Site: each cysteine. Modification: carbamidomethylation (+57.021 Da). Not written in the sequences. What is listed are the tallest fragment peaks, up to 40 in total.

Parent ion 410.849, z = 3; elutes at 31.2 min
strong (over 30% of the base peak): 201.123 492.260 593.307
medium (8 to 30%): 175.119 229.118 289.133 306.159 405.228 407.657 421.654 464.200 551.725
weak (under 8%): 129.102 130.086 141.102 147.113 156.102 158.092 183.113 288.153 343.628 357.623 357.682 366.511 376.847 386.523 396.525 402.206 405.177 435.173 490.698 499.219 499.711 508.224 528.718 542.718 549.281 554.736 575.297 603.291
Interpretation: none found
Neutral mass: 1229.525 Da

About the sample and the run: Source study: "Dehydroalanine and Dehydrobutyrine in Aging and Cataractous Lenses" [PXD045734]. Sample from Homo sapiens. Conditions of this sample: material: lens fiber cells; extract: urea-insoluble fraction. enzyme=trypsin. Data were collected with HCD fragmentation on Q Exactive.